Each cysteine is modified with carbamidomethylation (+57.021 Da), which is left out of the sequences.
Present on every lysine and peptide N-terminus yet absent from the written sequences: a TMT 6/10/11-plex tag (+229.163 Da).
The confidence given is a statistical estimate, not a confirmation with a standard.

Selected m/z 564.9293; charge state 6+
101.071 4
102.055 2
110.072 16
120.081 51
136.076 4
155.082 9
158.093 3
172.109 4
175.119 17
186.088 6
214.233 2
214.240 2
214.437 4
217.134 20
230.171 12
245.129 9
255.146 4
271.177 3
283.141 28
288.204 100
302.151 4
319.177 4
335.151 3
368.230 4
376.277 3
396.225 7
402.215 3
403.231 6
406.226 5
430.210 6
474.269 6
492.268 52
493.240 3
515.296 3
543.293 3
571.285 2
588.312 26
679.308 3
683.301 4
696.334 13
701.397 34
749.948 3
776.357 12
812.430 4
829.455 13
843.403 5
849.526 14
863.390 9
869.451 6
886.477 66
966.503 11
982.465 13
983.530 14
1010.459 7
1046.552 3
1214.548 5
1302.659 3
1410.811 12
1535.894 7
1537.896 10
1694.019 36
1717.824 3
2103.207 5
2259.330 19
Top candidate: CRDDSFFGETSHNYHKFDSEYER
Confidence in the match: 90%
Other possibilities: none
PTMs: only the fixed ones | Chemical formula: C142[13C]8H212N38[15N]2O48S | Precursor error: +0.4 ppm | Share of listed intensity explained: 20% | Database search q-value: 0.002 | Source protein: Matrin-3 (MATR3, P43243) | Residues: 230-252 | Species: Homo sapiens
Fragment assignments:
101.071 4 n/a
102.055 2 Imm-E
110.072 16 Imm-H
120.081 51 Imm-F
136.076 4 Imm-Y
155.082 9 n/a
158.093 3 y1-17
172.109 4 n/a
175.119 17 y1
186.088 6 n/a
214.233 2 n/a
214.240 2 n/a
214.437 4 n/a
217.134 20 n/a
230.171 12 intact tag
245.129 9 n/a
255.146 4 n/a
271.177 3 n/a
283.141 28 n/a
288.204 100 n/a
302.151 4 n/a
319.177 4 n/a
335.151 3 n/a
368.230 4 n/a
376.277 3 n/a
396.225 7 n/a
402.215 3 n/a
403.231 6 n/a
406.226 5 n/a
430.210 6 n/a
474.269 6 n/a
492.268 52 n/a
493.240 3 n/a
515.296 3 n/a
543.293 3 n/a
571.285 2 n/a
588.312 26 n/a
679.308 3 n/a
683.301 4 y5
696.334 13 n/a
701.397 34 n/a
749.948 3 n/a
776.357 12 b4
812.430 4 n/a
829.455 13 n/a
843.403 5 n/a
849.526 14 n/a
863.390 9 b5
869.451 6 n/a
886.477 66 n/a
966.503 11 n/a
982.465 13 a6
983.530 14 n/a
1010.459 7 b6
1046.552 3 n/a
1214.548 5 b8
1302.659 3 y8
1410.811 12 n/a
1535.894 7 n/a
1537.896 10 n/a
1694.019 36 n/a
1717.824 3 n/a
2103.207 5 n/a
2259.330 19 n/a

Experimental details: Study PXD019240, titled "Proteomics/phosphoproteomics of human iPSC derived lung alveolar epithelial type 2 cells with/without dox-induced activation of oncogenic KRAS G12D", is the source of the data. Taxon: Homo sapiens. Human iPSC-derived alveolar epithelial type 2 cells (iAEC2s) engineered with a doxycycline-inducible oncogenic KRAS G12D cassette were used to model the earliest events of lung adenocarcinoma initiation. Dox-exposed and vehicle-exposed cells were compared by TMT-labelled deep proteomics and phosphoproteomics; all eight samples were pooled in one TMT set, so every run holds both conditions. Experimental condition: strain: iPSC line with NKX2-1 GFP and SFTPC tdTomato reporters; material: iPSC-derived alveolar epithelial type 2 cells; genotype: doxycycline-inducible KRAS G12D in AAVS1; extract: whole proteome; tmt mix: doxycycline vs vehicle. Protein cleavage by trypsin. These spectra were measured on Q Exactive HF-X. The peak lists were processed by MaxQuant, which moves fragments of known charge to their 1+ m/z.